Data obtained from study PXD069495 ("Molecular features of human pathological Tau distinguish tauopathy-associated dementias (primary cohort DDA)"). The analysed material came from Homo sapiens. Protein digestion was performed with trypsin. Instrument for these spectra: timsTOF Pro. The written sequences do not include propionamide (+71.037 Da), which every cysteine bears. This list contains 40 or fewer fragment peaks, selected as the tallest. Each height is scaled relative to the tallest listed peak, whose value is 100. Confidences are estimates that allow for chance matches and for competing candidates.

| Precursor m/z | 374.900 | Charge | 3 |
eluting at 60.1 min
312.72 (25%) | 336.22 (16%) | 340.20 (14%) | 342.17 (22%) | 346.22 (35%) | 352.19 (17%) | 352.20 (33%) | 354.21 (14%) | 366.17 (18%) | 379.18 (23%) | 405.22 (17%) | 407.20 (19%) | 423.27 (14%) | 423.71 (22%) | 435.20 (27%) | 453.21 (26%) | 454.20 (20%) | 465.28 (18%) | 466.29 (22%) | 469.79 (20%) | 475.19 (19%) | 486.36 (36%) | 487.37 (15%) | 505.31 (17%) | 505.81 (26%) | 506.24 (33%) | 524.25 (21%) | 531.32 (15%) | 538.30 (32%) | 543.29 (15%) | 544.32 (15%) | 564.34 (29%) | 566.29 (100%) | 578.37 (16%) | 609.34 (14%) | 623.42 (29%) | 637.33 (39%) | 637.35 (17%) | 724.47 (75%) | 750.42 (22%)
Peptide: LADVTHLLLK
Estimated confidence: very high, 98%
Also possible: none
PTMs: none
Calculated monoisotopic mass: 1121.6808 Da
Explained intensity: 33%
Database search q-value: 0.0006
Source protein: Protein zyg-11 homolog B (ZYG11B, Q9C0D3)
Taxon: Homo sapiens
Precursor neutral mass: 1121.678 Da
Order taken from the database: D3-V4, L8-K10
Ions assigned: {"486.36": "y4+", "623.42": "y5+", "724.47": "y6+", "469.79": "y8++", "505.31": "y9++", "637.33": "b6+", "750.42": "b7+", "609.34": "a6+", "352.20": "int(THL)", "453.21": "int(DVTH)", "465.28": "int(THLL)"}